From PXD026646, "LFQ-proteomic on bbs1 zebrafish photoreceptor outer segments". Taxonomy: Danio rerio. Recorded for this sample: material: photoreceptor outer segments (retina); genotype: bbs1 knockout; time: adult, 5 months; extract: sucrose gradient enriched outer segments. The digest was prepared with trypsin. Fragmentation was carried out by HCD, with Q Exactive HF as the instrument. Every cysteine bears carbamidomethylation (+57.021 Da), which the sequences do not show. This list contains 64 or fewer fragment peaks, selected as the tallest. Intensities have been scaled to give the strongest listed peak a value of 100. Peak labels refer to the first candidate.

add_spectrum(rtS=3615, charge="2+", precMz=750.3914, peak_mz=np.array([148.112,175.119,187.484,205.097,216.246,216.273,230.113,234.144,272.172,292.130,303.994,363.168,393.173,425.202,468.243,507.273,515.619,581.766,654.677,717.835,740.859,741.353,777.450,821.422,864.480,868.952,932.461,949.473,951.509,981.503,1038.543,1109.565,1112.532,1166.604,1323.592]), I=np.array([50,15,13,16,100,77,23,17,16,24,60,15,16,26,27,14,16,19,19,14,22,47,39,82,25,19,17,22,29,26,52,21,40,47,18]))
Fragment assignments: y10 = 1038.543, y12 = 1166.604, y7 = 777.450, y9 = 951.509, y4 = 468.243, y8 = 864.480, internal SFG = 292.130, y2 = 234.144
Hits:
  VSFGASSSPVIYASK, firm, 99%
Modifications: none | Monoisotopic mass: 1498.7668 Da | Mass error: +1.0 ppm | Intensity explained: 24% | Cleavages seen: 7 of 14 | Protein: Vimentin like (viml, Q6PBS2) | Organism: Danio rerio